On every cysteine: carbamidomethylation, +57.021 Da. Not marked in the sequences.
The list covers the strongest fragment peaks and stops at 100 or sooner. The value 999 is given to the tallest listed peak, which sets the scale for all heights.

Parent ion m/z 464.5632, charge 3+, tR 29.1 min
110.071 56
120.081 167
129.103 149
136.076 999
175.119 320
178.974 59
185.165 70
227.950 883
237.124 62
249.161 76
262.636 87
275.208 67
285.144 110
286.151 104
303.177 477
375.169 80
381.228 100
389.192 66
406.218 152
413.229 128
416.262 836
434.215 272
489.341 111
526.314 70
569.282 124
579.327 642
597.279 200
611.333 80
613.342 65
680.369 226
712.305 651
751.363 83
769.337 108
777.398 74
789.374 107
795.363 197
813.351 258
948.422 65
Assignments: 175.119 [y1 +R], 303.177 [y2 +Q], 416.262 [y3 +L], 579.327 [y4 +Y], 680.369 [y5 +T], 434.215 [b4], 597.279 [b5 +Y], 712.305 [b6 +D], 813.351 [b7 +T], 286.151 [y2-NH3], 777.398 [y6-H2O], 406.218 [a4], 569.282 [a5], 136.076 [imm. Y]
Interpretation: GRGYYDTYLQR
Conf.: 99%
Chemical formula: C62H90N18O19
Calculated mass: 1390.6630 Da
Precursor mass error: +3.4 ppm

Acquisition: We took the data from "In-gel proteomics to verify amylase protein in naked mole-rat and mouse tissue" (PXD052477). Species listed for the study: Mus musculus and Heterocephalus glaber. The study asks how naked mole-rat hearts handle glycogen under anoxia and whether amylase protein is present in naked mole-rat and mouse organs. Heart, liver and brain homogenates from both species were separated by SDS-PAGE, and bands in the expected amylase size ranges were excised and analysed by proteomics to verify amylase. Recorded for this sample: extract: in-gel tryptic digest. The digest was prepared with trypsin. Recorded with HCD fragmentation (instrument: Orbitrap Exploris 480).